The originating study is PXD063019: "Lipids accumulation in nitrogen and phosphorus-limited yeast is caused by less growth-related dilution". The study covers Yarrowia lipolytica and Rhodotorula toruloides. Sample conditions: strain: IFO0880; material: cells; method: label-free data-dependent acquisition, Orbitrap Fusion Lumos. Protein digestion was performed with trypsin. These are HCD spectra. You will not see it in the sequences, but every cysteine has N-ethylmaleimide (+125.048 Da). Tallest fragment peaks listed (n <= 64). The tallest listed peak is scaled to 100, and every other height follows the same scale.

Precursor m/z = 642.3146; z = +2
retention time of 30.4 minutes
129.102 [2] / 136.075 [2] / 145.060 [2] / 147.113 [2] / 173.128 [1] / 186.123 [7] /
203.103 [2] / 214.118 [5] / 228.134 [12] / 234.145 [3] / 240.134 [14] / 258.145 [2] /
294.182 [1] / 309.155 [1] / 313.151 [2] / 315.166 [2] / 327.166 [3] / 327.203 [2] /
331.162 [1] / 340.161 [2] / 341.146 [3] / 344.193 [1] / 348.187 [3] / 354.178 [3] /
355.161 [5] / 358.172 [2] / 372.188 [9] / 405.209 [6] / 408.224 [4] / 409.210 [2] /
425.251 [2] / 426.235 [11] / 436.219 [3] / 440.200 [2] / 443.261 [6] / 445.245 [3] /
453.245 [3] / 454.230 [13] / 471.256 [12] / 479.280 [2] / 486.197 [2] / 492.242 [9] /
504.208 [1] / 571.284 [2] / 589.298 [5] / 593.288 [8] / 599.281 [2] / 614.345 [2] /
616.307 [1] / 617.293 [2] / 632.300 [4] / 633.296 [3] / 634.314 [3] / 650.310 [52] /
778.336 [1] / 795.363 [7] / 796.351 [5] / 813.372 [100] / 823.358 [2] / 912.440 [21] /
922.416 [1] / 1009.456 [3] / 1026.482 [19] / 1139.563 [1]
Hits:
#1 GSLNVYGTSGNSK: very strong
Share of listed intensity explained: 84% | Neutral mass: 1282.615 Da | Peptide ends: one end was not made by the enzyme | Order not fixed by the main ion series: G1-S2
Fragment annotation: {"y1-H2O": 129.102, "imm. Y": 136.075, "b2": 145.060, "y1": 147.113, "internal NV-CO": 186.123, "internal NV": 214.118, "internal LN": 228.134, "y2": 234.145, "b3-H2O": 240.134, "b3": 258.145, "internal SLN": 315.166, "internal LNV": 327.203, "y3-NH3": 331.162, "a4": 344.193, "y3": 348.187, "b4-H2O": 354.178, "b4-NH3": 355.161, "b4": 372.188, "y4": 405.209, "a5": 443.261, "b5-H2O": 453.245, "b5-NH3": 454.230, "b5": 471.256, "y5": 492.242, "y6": 593.288, "b6-H2O": 616.307, "b6-NH3": 617.293, "y7-H2O": 632.300, "b6": 634.314, "y7": 650.310, "y8-H2O": 795.363, "y8-NH3": 796.351, "y8": 813.372, "y9": 912.440, "y10-NH3": 1009.456, "y10": 1026.482, "y11": 1139.563}